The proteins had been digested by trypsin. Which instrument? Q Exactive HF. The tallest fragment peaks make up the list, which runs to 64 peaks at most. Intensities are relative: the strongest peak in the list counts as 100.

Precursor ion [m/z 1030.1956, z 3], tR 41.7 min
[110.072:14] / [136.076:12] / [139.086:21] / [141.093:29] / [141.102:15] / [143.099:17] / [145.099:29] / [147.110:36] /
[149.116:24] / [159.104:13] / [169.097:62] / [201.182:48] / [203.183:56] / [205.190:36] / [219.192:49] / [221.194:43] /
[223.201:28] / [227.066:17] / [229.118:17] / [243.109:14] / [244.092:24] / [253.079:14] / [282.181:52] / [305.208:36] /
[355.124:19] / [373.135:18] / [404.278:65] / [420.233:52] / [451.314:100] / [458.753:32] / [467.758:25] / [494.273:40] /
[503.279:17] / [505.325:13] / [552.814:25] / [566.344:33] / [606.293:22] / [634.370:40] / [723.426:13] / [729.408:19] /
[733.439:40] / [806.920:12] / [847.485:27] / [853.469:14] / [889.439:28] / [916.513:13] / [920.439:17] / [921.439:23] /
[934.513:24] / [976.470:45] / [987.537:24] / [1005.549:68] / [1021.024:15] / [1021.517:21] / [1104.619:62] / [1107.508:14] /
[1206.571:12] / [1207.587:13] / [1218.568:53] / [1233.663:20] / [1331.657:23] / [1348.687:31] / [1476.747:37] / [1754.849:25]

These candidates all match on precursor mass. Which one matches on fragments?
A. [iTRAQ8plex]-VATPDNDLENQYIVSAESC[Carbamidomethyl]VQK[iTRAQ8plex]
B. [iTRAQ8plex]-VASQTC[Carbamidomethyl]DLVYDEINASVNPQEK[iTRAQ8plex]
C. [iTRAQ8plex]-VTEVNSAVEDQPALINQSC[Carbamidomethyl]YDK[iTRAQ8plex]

C, i.e. [iTRAQ8plex]-VTEVNSAVEDQPALINQSC[Carbamidomethyl]YDK[iTRAQ8plex].

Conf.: 99%
Ion assignments:
451.314 y1+
1005.549 b7+
404.278 b1+
169.097 PA internal
1104.619 b8+
1218.568 y7+
282.181 PAL internal
976.470 y5+
733.439 b4+
634.370 b3+
1476.747 b11+
566.344 y2+
1348.687 b10+
889.439 y4+
847.485 b5+
934.513 b6+
987.537 b7-H2O+
244.092 DQ internal
1331.657 y8+
1233.663 b9+
729.408 y3+
355.124 EDQ-H2O internal
373.135 EDQ internal
229.118 EV internal
141.102 PA-CO internal
243.109 NQ internal
505.325 b2+
806.920 y11++
136.076 immonium Y